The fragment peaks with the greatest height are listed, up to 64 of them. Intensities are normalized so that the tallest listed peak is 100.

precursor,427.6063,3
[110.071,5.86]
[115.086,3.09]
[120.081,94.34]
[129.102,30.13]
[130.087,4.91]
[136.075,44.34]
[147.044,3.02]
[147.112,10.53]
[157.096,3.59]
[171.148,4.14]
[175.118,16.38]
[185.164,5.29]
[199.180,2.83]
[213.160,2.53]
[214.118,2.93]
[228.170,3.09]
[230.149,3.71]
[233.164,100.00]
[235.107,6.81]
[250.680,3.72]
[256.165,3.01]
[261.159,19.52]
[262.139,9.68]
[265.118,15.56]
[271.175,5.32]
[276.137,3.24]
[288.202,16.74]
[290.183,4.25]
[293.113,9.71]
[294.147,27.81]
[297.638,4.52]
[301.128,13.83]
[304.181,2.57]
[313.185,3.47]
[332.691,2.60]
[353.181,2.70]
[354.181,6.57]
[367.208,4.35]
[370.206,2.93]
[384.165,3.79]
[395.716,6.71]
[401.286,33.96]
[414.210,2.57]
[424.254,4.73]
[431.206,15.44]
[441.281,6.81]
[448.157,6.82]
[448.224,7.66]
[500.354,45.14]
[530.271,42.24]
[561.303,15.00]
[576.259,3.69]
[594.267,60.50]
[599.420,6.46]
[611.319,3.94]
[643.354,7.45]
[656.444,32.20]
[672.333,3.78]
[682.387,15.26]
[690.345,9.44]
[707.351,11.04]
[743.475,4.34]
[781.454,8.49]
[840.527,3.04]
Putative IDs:
1) VKVNPSGVVILR (confident)
Modifications: none
Elemental formula: C58H105N17O15
Monoisotopic mass: 1279.7976 Da
Precursor mass error: -0.4 ppm
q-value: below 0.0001
From protein: Alpha-galactosidase (100117222, A0A7M7LJT6)
Species: Nasonia vitripennis
Measured neutral mass: 1279.797 Da
Order not shown by the fragments: V1-K2, V3-N4
Ions assigned: 175.118 y1, 228.170 b2, 250.680 y4++, 256.165 internal-GVV, 261.159 b5-NH3++, 271.175 y2-NH3, 288.202 y2, 304.181 b6-H2O++, 313.185 b6++, 332.691 b7-H2O++, 401.286 y3, 424.254 b4-NH3, 441.281 b4, 500.354 y4, 599.420 y5, 656.444 y6, 682.387 b7, 743.475 y7, 781.454 b8, 840.527 y8

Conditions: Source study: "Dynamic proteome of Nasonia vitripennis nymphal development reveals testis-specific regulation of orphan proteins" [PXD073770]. Species: Nasonia vitripennis. enzyme=trypsin. The experiment used Q Exactive HF as its mass spectrometer.